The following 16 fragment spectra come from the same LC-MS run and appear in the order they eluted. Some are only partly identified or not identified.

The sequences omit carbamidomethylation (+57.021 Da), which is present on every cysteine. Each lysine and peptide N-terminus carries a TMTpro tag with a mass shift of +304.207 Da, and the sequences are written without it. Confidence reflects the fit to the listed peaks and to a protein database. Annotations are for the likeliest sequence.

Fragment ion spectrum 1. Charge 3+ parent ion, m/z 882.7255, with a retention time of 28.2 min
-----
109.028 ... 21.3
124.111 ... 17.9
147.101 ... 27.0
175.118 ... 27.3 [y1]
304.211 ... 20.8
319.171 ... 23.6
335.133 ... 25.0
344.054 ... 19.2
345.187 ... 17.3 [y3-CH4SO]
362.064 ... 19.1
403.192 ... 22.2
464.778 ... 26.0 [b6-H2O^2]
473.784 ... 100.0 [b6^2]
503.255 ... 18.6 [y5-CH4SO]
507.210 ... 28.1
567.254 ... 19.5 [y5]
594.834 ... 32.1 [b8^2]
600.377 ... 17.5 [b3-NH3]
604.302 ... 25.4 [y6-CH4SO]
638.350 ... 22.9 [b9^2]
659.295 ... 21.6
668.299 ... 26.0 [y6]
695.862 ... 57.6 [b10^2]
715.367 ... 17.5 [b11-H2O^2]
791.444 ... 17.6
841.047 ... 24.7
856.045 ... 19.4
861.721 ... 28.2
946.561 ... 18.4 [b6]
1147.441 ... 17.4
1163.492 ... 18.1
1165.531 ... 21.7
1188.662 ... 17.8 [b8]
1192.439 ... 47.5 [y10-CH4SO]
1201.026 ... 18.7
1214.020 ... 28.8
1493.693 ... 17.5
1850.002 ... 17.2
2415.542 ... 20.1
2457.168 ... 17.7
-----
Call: RGVITDQNSDGY(ph)CQTGTM(ox)SR
Reliability: good, 90%

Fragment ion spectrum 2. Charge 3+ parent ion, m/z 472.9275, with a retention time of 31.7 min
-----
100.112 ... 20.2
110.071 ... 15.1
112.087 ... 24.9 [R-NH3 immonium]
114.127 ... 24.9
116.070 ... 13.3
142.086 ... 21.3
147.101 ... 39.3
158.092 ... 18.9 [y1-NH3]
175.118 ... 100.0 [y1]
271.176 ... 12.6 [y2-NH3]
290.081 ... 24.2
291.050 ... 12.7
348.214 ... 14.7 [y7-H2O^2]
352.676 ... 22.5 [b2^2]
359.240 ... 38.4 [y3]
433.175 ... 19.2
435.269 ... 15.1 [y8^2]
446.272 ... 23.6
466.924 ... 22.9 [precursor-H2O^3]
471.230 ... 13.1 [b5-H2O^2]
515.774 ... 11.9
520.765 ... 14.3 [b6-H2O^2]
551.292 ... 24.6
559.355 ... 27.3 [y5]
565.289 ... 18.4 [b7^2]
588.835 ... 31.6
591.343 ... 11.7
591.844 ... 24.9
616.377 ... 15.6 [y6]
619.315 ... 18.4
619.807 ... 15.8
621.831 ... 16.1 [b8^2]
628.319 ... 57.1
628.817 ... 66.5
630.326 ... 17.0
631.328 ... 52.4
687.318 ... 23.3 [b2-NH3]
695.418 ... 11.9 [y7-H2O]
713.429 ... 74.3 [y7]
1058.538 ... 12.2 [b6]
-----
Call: Y(ph)RPGTVALR
Reliability: firm, 99%

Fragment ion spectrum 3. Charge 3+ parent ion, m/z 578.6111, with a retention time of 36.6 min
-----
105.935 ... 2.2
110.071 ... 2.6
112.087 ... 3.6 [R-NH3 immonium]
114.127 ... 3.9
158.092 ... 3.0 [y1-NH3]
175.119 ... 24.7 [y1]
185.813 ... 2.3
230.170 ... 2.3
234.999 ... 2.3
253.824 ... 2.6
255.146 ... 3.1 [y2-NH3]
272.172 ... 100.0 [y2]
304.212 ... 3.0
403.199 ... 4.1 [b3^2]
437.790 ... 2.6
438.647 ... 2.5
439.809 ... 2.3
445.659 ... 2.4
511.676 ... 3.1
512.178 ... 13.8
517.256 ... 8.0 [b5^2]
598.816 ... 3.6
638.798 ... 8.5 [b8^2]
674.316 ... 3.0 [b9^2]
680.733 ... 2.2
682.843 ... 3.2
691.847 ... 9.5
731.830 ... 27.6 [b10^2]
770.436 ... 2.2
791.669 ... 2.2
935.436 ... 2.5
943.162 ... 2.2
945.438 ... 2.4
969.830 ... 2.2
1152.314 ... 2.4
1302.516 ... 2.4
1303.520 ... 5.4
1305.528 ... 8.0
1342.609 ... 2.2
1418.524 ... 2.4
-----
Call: TY(ph)RLDAGDADPR
Reliability: firm, 98%

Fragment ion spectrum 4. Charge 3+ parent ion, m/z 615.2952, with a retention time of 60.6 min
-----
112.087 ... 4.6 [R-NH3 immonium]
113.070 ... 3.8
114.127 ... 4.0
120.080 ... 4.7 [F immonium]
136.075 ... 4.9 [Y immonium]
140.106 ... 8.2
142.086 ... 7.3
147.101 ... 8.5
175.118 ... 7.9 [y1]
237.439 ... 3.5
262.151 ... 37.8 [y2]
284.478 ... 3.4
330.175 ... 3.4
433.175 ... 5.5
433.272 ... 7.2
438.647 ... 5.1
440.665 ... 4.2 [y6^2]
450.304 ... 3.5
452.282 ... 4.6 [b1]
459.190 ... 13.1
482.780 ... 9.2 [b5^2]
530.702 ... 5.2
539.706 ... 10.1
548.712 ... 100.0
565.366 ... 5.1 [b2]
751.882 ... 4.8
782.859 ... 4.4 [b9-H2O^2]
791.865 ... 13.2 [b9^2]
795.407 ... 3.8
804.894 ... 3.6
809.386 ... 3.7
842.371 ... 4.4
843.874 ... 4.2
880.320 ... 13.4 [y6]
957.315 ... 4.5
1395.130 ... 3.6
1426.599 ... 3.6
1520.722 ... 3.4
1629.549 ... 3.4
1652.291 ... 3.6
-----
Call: FLRENPY(ph)YDSR
Reliability: tentative, 50%
Could also be: FLRENPYY(ph)DSR, tentative, 50%
These differ only in where the modification sits.

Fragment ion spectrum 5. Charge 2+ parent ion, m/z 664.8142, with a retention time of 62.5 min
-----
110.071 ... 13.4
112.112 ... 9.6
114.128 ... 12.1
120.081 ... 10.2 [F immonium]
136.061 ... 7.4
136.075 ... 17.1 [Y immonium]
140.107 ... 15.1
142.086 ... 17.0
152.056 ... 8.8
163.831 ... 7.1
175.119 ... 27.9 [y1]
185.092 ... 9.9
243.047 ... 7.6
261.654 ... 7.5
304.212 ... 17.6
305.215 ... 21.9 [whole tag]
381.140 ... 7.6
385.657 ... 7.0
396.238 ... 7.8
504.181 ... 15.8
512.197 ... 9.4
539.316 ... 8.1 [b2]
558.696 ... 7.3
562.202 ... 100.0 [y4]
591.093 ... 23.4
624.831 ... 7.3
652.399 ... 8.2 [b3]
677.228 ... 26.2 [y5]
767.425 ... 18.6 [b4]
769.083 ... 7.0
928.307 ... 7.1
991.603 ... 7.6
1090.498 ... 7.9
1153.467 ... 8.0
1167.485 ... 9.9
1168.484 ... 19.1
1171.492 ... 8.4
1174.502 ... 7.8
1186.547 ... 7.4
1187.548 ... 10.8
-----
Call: SFLDSGY(ph)R
Reliability: firm, 98%

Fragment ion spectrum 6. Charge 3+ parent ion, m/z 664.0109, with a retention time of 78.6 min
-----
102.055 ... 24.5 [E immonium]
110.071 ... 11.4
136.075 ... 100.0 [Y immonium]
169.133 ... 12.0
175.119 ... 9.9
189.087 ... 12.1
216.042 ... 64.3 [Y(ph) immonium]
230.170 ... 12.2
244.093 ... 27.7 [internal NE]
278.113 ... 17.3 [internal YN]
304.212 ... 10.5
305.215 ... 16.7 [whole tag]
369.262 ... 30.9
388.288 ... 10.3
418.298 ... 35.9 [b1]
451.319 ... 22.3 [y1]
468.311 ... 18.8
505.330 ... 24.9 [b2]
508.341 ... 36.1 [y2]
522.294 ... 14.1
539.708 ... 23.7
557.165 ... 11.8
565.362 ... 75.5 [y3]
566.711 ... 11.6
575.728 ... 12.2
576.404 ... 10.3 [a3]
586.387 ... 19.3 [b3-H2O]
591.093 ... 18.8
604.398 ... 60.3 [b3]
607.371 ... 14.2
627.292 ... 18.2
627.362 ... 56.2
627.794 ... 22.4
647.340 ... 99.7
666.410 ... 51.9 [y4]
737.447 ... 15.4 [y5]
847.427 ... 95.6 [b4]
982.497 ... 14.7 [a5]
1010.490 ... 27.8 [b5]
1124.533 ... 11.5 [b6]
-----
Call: ISVY(ph)YNEATGGK
Reliability: firm, 99%

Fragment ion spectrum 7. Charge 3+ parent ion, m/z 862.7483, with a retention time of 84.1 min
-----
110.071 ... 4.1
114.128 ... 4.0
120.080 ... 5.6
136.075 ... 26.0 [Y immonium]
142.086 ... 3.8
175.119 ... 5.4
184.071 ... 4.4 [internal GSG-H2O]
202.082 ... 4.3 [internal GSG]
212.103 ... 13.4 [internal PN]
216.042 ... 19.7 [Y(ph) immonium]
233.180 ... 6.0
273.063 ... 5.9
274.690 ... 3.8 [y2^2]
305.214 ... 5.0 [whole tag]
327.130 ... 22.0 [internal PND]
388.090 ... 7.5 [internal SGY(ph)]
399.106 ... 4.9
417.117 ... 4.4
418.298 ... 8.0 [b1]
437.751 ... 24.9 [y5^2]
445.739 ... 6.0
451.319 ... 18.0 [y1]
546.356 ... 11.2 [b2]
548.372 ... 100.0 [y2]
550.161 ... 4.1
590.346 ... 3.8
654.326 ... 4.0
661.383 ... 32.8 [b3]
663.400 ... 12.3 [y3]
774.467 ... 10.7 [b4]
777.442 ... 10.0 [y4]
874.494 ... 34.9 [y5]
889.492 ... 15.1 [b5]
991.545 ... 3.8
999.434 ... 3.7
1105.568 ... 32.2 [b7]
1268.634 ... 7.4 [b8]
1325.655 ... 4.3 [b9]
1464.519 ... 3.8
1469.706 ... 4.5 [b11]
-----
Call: LQDLDTDYGSGY(ph)PNDPK
Reliability: good, 95%

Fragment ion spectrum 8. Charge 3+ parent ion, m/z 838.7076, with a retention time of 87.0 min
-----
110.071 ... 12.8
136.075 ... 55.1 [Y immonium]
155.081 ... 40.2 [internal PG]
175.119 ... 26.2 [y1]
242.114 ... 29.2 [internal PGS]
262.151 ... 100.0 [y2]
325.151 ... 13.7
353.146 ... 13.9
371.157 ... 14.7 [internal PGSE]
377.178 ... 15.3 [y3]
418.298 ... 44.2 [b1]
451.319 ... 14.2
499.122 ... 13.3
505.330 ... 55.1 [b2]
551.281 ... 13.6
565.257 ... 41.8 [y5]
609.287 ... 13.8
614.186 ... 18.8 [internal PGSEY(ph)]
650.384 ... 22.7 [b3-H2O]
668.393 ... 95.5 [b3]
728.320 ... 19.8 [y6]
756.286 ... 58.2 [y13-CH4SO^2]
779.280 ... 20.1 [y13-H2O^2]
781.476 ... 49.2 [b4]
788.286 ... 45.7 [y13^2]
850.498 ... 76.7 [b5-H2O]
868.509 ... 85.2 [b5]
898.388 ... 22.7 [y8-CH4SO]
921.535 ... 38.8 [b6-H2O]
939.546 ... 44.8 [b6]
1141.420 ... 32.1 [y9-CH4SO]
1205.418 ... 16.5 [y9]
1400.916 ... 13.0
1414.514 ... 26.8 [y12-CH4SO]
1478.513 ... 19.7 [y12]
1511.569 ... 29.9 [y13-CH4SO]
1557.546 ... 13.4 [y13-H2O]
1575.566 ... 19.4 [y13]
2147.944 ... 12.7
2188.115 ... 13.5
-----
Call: LSYLSAPGSEY(ph)SM(ox)YSTDSR
Reliability: good, 95%

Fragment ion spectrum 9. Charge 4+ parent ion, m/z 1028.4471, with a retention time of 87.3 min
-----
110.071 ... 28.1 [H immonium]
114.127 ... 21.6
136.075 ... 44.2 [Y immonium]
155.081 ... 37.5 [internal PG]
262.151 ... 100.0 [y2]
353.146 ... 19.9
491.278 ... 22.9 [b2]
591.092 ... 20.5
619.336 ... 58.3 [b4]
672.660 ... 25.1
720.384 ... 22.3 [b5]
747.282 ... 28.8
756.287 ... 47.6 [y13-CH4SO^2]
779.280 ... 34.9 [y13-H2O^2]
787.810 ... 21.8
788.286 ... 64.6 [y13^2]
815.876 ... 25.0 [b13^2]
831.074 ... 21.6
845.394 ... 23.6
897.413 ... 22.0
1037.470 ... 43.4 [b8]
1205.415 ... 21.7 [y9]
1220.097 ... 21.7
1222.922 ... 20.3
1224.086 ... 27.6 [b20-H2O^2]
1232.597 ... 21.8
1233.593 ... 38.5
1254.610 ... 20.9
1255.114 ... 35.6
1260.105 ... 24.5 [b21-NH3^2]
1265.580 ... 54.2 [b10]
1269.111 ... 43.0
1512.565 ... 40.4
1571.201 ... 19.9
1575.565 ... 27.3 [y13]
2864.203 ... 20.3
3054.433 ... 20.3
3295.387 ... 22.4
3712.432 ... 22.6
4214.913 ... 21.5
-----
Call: ADGATSDDLDLHDDRLSYLSAPGSEYSM(ox)Y(ph)STDSR
Reliability: tentative, 60%
Could also be: ADGATSDDLDLHDDRLSYLSAPGSEY(ph)SM(ox)YSTDSR, speculative, 30%
These differ only in where the modification sits.

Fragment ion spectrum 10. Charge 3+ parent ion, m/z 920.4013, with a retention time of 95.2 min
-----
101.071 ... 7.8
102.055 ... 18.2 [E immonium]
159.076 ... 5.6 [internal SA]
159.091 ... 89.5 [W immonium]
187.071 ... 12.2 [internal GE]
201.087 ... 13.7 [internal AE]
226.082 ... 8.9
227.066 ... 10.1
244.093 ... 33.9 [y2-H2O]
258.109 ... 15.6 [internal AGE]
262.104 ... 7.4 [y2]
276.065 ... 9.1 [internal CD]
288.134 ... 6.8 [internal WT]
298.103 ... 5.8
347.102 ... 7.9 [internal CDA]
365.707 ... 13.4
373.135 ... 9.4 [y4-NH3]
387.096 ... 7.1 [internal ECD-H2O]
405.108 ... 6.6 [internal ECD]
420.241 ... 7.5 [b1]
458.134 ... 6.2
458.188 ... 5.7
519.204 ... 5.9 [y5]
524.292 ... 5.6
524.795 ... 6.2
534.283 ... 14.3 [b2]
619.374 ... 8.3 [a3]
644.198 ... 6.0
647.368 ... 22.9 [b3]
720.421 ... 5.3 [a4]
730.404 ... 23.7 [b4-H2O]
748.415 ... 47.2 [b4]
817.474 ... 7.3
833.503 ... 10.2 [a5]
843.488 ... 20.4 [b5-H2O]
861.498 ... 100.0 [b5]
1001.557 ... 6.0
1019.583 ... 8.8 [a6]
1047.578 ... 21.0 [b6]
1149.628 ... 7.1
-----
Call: DNLTLWTSDSAGEECDAAEGAEN
Reliability: good, 90%

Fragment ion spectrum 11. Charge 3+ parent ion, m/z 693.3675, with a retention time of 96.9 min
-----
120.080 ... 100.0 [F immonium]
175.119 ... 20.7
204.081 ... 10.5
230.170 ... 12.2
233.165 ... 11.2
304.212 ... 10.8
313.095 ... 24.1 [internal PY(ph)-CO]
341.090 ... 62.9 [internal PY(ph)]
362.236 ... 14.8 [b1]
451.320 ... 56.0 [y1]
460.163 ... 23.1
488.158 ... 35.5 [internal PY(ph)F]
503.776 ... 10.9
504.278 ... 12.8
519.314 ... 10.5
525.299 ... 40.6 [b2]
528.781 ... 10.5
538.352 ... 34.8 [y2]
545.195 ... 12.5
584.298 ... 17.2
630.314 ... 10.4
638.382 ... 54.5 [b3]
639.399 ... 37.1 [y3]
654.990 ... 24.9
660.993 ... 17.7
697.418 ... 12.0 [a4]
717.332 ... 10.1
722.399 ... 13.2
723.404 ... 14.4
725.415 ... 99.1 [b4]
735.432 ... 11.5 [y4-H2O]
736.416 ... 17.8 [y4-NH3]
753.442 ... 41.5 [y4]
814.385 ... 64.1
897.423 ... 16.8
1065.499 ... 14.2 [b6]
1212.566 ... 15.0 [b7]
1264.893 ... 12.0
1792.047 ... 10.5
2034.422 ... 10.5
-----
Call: GYISPY(ph)FINTSK
Reliability: firm, 99%

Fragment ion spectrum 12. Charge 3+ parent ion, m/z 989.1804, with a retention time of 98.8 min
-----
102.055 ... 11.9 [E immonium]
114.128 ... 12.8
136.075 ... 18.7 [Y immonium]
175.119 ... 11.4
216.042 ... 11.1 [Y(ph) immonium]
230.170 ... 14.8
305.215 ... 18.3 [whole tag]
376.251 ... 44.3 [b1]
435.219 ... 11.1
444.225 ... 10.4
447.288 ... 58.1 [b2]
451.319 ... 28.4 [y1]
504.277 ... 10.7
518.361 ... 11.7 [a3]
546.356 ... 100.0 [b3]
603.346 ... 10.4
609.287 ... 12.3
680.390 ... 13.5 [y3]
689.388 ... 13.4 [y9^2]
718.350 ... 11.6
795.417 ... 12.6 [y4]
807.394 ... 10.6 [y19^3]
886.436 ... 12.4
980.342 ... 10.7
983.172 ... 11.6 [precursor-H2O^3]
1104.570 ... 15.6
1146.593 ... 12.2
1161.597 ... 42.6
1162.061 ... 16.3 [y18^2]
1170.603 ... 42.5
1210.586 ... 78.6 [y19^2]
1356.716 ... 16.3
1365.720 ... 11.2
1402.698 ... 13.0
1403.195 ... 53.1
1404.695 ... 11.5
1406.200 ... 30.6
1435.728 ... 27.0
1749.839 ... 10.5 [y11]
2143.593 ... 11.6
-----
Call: AAVPSGASTGIY(ph)EALELRDNDK
Reliability: good, 85%

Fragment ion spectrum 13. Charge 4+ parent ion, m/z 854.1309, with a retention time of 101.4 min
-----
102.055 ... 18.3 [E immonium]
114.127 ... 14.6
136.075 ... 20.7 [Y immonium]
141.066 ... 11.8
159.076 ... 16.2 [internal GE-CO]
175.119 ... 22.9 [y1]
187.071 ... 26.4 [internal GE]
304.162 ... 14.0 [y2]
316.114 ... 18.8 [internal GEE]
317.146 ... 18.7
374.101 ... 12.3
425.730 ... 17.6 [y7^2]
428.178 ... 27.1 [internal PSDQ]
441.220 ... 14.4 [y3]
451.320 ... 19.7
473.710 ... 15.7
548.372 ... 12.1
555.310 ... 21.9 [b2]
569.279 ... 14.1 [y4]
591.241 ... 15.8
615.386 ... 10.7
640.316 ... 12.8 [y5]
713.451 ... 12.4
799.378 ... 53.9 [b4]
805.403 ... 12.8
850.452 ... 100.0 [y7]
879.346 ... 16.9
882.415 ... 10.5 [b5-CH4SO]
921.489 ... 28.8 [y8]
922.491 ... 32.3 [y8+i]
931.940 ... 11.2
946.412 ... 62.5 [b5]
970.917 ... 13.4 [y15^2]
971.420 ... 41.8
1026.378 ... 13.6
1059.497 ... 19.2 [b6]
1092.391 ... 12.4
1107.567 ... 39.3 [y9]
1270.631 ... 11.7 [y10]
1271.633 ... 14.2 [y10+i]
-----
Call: SYEDM(ox)IGEEVPSDQY(ph)YWAPLAQHER
Reliability: good, 85%
Could also be: SYEDM(ox)IGEEVPS(ph)DQYYWAPLAQHER, speculative, 10%
These differ only in where the modification sits.

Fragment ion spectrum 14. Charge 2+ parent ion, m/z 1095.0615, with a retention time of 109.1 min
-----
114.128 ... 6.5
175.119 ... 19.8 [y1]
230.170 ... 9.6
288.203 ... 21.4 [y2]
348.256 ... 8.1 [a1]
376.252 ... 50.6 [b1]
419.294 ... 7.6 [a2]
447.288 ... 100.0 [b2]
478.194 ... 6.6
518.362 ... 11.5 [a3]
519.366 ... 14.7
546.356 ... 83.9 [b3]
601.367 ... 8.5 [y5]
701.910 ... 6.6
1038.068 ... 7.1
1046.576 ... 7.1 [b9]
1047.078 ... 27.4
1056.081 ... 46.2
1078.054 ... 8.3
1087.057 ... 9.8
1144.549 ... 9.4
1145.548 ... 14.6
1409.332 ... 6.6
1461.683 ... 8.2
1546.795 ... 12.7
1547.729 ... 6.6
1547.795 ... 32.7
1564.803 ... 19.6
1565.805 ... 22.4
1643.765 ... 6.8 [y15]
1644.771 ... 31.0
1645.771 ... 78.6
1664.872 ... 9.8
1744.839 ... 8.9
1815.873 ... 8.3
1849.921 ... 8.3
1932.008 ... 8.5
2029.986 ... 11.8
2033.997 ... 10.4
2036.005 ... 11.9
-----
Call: AAVPSGASTGIY(ph)EALELR
Reliability: good, 85%

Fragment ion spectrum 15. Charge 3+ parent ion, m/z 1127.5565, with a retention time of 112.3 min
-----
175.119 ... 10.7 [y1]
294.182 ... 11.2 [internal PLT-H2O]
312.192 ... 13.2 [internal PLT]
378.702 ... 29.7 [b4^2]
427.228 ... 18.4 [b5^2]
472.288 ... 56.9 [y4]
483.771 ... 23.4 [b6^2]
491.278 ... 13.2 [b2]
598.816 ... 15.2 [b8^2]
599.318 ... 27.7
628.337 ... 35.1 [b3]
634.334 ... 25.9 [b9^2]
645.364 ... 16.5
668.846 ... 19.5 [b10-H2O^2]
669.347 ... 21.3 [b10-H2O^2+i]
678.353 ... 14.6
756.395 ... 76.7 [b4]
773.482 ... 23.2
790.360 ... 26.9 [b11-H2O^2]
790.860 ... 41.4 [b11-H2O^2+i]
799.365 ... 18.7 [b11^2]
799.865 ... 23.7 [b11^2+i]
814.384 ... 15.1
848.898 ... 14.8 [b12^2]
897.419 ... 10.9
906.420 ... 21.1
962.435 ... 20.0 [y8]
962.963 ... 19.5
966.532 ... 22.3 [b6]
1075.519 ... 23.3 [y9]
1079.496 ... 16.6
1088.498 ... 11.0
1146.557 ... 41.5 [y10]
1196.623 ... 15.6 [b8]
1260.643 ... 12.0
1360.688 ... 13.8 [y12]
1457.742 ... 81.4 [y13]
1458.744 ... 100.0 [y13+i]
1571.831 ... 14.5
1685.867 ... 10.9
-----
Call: ADHQPLTEASY(ph)VNLPTIALCNTDSPLR
Reliability: tentative, 60%
Could also be: ADHQPLTEAS(ph)YVNLPTIALCNTDSPLR, tentative, 40%
These differ only in where the modification sits.

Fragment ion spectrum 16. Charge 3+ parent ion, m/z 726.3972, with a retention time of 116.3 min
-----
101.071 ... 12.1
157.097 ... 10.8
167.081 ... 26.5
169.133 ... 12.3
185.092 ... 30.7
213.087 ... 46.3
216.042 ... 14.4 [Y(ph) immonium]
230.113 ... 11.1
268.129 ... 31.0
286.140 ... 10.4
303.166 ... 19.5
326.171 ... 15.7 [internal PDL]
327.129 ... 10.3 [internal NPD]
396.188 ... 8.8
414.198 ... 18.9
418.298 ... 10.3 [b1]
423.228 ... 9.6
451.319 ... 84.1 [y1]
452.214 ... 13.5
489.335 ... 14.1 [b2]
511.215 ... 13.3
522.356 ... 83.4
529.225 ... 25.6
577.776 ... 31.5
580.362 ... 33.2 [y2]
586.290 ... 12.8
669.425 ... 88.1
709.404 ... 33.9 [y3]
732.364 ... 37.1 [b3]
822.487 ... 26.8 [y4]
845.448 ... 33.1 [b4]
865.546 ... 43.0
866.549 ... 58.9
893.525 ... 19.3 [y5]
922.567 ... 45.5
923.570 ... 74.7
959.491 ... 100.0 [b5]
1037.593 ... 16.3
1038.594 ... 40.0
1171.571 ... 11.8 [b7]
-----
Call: LAY(ph)INPDLALEEK
Reliability: firm, 99%

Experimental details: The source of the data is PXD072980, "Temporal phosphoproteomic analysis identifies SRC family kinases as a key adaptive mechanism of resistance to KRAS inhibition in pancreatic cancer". Sample from Homo sapiens. Recorded for this sample: strain: SU.86.86; material: pancreatic cancer cells. Proteolysis: trypsin. Which instrument and fragmentation? Orbitrap Exploris 480 and HCD.